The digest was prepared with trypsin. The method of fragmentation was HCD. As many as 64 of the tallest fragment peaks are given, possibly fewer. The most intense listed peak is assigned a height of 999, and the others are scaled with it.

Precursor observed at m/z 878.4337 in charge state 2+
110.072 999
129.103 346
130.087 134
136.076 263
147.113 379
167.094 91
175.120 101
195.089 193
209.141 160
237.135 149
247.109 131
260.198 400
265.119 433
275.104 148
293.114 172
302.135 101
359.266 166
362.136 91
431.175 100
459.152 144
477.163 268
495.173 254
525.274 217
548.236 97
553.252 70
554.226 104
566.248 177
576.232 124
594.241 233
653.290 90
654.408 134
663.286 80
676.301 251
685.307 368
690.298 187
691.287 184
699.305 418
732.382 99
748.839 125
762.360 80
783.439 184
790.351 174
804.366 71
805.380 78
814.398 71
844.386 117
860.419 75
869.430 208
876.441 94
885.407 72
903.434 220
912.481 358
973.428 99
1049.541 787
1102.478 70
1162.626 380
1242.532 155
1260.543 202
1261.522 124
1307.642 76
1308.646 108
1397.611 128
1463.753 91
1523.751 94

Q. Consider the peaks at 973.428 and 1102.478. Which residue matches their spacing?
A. Subtraction gives 129.050, which matches the residue mass of glutamate (E) (129.043).

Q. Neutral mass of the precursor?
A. With 1.00728 as the proton mass, (m/z − 1.00728) × 2 = 1754.853 Da.

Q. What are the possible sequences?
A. EYSEVVHEETGHVLK, 0.99

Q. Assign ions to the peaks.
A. 110.072 (H immonium), 129.103 (y1-H2O), 130.087 (y1-NH3), 136.076 (Y immonium), 147.113 (y1), 167.094 (internal GH-CO), 195.089 (internal GH), 209.141 (internal VH-CO), 237.135 (internal VH), 260.198 (y2), 265.119 (a2), 275.104 (b2-H2O), 293.114 (b2), 359.266 (y3), 362.136 (b3-H2O), 525.274 (y9^2+), 690.298 (b12-H2O^2+), 699.305 (b12^2+), 732.382 (y13^2+), 748.839 (b13^2+), 783.439 (y7), 805.380 (b14^2+), 844.386 (b7), 869.430 (precursor-H2O^2+), 912.481 (y8), 973.428 (b8), 1049.541 (y9), 1102.478 (b9), 1242.532 (b11-H2O), 1260.543 (b11), 1397.611 (b12), 1463.753 (y13)

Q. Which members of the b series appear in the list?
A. b2, b7, b8, b9, b11, b12, b13 and b14.

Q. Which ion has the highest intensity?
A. The peak at m/z 110.072 is the ion H immonium, which here means the immonium ion of histidine.

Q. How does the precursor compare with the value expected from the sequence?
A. Calculated m/z 878.4310 implies an error of +3.0 ppm.